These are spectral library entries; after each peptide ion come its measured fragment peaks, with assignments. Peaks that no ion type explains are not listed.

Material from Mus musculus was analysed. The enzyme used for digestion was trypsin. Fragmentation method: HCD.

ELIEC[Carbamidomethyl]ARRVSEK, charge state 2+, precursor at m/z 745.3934
m/z:102.055 height:16 assignment:a1
m/z:129.102 height:61 assignment:y1-H2O
m/z:130.086 height:24 assignment:y1-NH3
m/z:147.113 height:24 assignment:y1
m/z:215.139 height:100 assignment:a2
m/z:225.123 height:13 assignment:b2-H2O
m/z:243.134 height:75 assignment:b2
m/z:258.145 height:15 assignment:y2-H2O
m/z:276.156 height:5 assignment:y2
m/z:338.207 height:6 assignment:b3-H2O
m/z:363.188 height:13 assignment:y3
m/z:462.256 height:5 assignment:y4
m/z:503.267 height:21 assignment:y8²⁺
m/z:618.357 height:5 assignment:y5
m/z:672.337 height:30 assignment:b11²⁺
m/z:672.842 height:44 assignment:b11²⁺+i
m/z:736.388 height:36 assignment:p-H2O²⁺
m/z:736.886 height:90 assignment:p-NH3²⁺
m/z:828.467 height:7 assignment:y7-NH3
m/z:988.497 height:7 assignment:y8-NH3
m/z:1117.540 height:17 assignment:y9-NH3
Confidence: 99%

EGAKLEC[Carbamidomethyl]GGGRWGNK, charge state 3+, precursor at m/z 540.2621
m/z:101.071 height:2 assignment:internal GA-CO
m/z:102.055 height:10 assignment:a1
m/z:129.066 height:5 assignment:internal GA
m/z:129.102 height:100 assignment:y1-H2O
m/z:130.086 height:14 assignment:y1-NH3
m/z:133.043 height:14 assignment:C(cam) immonium
m/z:147.113 height:13 assignment:y1
m/z:159.092 height:3 assignment:W immonium
m/z:169.061 height:5 assignment:b2-H2O
m/z:187.071 height:5 assignment:b2
m/z:200.139 height:10 assignment:internal AK
m/z:215.139 height:7 assignment:internal LE-CO
m/z:240.098 height:2 assignment:b3-H2O
m/z:243.134 height:4 assignment:internal LE
m/z:261.156 height:3 assignment:y2
m/z:318.177 height:2 assignment:y3
m/z:368.193 height:5 assignment:b4-H2O
m/z:370.244 height:2 assignment:internal GAKL
m/z:416.214 height:2 assignment:y8²⁺
m/z:481.277 height:16 assignment:b5-H2O
m/z:487.717 height:3 assignment:y9-NH3²⁺
m/z:496.230 height:8 assignment:y9²⁺
m/z:499.288 height:3 assignment:b5
m/z:504.257 height:2 assignment:y4
m/z:534.260 height:7 assignment:p-H2O³⁺
m/z:551.746 height:5 assignment:y10-H2O²⁺
m/z:560.750 height:4 assignment:y10²⁺
m/z:610.319 height:7 assignment:b6-H2O
m/z:617.293 height:7 assignment:y11²⁺
m/z:681.341 height:2 assignment:y12²⁺
m/z:717.380 height:2 assignment:y6
m/z:727.833 height:2 assignment:b14-H2O²⁺
m/z:728.330 height:3 assignment:b14-NH3²⁺
m/z:757.375 height:3 assignment:y7-NH3
m/z:774.402 height:4 assignment:y7
m/z:814.396 height:5 assignment:y8-NH3
m/z:831.422 height:14 assignment:y8
m/z:991.454 height:7 assignment:y9
m/z:1120.495 height:3 assignment:y10
Confidence: 99%

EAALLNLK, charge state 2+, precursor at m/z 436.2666
m/z:102.055 height:22 assignment:a1
m/z:129.102 height:43 assignment:y1-H2O
m/z:130.087 height:25 assignment:y1-NH3
m/z:147.113 height:48 assignment:y1
m/z:173.092 height:42 assignment:a2
m/z:183.077 height:26 assignment:b2-H2O
m/z:201.087 height:13 assignment:b2
m/z:242.186 height:7 assignment:y2-H2O
m/z:254.114 height:7 assignment:b3-H2O
m/z:260.197 height:47 assignment:y2
m/z:272.124 height:6 assignment:b3
m/z:298.213 height:6 assignment:internal ALL
m/z:341.219 height:28 assignment:internal LLN
m/z:357.213 height:25 assignment:y3-NH3
m/z:367.196 height:6 assignment:b4-H2O
m/z:374.240 height:47 assignment:y3
m/z:412.256 height:9 assignment:internal ALLN
m/z:470.298 height:9 assignment:y4-NH3
m/z:487.324 height:100 assignment:y4
m/z:600.408 height:32 assignment:y5
m/z:671.445 height:25 assignment:y6
Confidence: 99%

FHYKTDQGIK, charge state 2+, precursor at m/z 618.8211
m/z:101.071 height:8 assignment:Q immonium
m/z:110.072 height:57 assignment:H immonium
m/z:120.081 height:10 assignment:F immonium
m/z:129.102 height:43 assignment:y1-H2O
m/z:130.086 height:29 assignment:y1-NH3
m/z:136.076 height:8 assignment:Y immonium
m/z:143.118 height:2 assignment:internal GI-CO
m/z:147.113 height:35 assignment:y1
m/z:171.113 height:2 assignment:internal GI
m/z:186.087 height:2 assignment:internal QG
m/z:217.083 height:2 assignment:internal TD
m/z:244.093 height:2 assignment:internal DQ
m/z:257.140 height:34 assignment:a2
m/z:260.197 height:6 assignment:y2
m/z:273.134 height:7 assignment:internal HY-CO
m/z:285.135 height:100 assignment:b2
m/z:292.166 height:6 assignment:internal YK
m/z:299.171 height:3 assignment:internal QGI
m/z:301.114 height:2 assignment:internal DQG
m/z:301.129 height:9 assignment:internal HY
m/z:317.218 height:10 assignment:y3
m/z:402.161 height:2 assignment:internal TDQG
m/z:427.266 height:6 assignment:y4-H2O
m/z:428.250 height:15 assignment:y4-NH3
m/z:430.189 height:2 assignment:b3-H2O
m/z:445.277 height:14 assignment:y4
m/z:448.198 height:21 assignment:b3
m/z:508.240 height:2 assignment:internal YKTD
m/z:545.287 height:12 assignment:y9²⁺
m/z:560.303 height:7 assignment:y5
m/z:643.342 height:6 assignment:y6-H2O
m/z:661.353 height:14 assignment:y6
m/z:789.446 height:22 assignment:y7
m/z:934.496 height:2 assignment:y8-H2O
m/z:952.510 height:34 assignment:y8
m/z:977.446 height:2 assignment:b8
Confidence: 99%